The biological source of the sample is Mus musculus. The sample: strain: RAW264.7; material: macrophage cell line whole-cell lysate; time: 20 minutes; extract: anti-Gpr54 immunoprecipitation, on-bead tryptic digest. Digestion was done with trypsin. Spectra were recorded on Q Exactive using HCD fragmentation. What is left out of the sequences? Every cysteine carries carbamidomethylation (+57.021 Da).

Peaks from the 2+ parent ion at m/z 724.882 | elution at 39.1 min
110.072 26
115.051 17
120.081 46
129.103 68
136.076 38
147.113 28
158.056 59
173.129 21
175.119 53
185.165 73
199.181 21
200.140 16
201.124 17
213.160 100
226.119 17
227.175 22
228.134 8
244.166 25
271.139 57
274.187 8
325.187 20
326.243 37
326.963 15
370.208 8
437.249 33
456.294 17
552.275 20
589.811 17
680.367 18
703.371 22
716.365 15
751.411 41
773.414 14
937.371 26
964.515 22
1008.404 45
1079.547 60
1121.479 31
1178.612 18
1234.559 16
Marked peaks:
136.076	imm. Y
158.056	b1
175.119	y1
271.139	b2
274.187	y2
370.208	b3
437.249	y3
552.275	y4
589.811	y10^2
680.367	y5
716.365	precursor-NH3^2
751.411	y6
964.515	y8
1079.547	y9
1178.612	y10
Candidate: [Carbamyl]-NLVDNVAKDYVR - highly likely, 90%
Modifications: carbamylation on the N-terminus; Monoisotopic mass: 1447.7419 Da; Matched intensity: 38%; Backbone bonds with an ion: 10 of 11; Protein: GTP-binding protein 4 (Gtpbp4, Q99ME9); Residues the ladder does not order: N5-V6